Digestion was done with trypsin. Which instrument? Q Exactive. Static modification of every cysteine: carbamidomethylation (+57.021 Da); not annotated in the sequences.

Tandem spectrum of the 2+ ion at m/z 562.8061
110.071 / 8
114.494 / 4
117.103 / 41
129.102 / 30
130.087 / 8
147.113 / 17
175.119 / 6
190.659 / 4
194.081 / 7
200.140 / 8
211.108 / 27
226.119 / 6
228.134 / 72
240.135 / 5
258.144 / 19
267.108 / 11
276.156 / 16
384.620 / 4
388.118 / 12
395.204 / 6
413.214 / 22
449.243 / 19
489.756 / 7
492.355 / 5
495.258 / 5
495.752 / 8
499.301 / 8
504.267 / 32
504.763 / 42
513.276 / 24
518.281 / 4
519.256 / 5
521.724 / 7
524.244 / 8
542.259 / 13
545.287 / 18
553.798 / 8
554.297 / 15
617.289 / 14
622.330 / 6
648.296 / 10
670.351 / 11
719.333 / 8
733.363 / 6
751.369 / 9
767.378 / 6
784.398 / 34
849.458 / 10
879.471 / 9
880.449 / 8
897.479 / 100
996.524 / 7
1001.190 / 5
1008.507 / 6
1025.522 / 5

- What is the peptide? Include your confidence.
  {"VQLNKEHEK": 0.99}

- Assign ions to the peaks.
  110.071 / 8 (Imm-H)
114.494 / 4 (n/a)
117.103 / 41 (n/a)
129.102 / 30 (y1-H2O)
130.087 / 8 (y1-NH3)
147.113 / 17 (y1)
175.119 / 6 (n/a)
190.659 / 4 (n/a)
194.081 / 7 (n/a)
200.140 / 8 (a2)
211.108 / 27 (b2-NH3)
226.119 / 6 (n/a)
228.134 / 72 (b2)
240.135 / 5 (n/a)
258.144 / 19 (y2-H2O)
267.108 / 11 (internal EH)
276.156 / 16 (y2)
384.620 / 4 (n/a)
388.118 / 12 (n/a)
395.204 / 6 (y3-H2O)
413.214 / 22 (y3)
449.243 / 19 (y7^2)
489.756 / 7 (b8^2)
492.355 / 5 (n/a)
495.258 / 5 (n/a)
495.752 / 8 (n/a)
499.301 / 8 (n/a)
504.267 / 32 (y8-H2O^2)
504.763 / 42 (y8-NH3^2)
513.276 / 24 (y8^2)
518.281 / 4 (n/a)
519.256 / 5 (n/a)
521.724 / 7 (n/a)
524.244 / 8 (y4-H2O)
542.259 / 13 (y4)
545.287 / 18 (n/a)
553.798 / 8 (p-H2O^2)
554.297 / 15 (p-NH3^2)
617.289 / 14 (n/a)
622.330 / 6 (n/a)
648.296 / 10 (n/a)
670.351 / 11 (y5)
719.333 / 8 (n/a)
733.363 / 6 (n/a)
751.369 / 9 (n/a)
767.378 / 6 (n/a)
784.398 / 34 (y6)
849.458 / 10 (b7)
879.471 / 9 (y7-H2O)
880.449 / 8 (y7-NH3)
897.479 / 100 (y7)
996.524 / 7 (n/a)
1001.190 / 5 (n/a)
1008.507 / 6 (y8-NH3)
1025.522 / 5 (n/a)

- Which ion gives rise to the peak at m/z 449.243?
  m/z: 449.243 | Ion: y7^2 | Description: the last 7 residues (LNKEHEK), charge 2+

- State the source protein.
  Acetyltransferase component of pyruvate dehydrogenase complex (aceF, A0AAW9CXI1, Burkholderia thailandensis), residues 365 to 373.

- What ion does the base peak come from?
  The ion observed at m/z 897.479 is y7. It represents the last 7 residues (LNKEHEK), charge 1+.

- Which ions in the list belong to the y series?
  y1, y2, y3, y4, y5, y6, y7 and y8.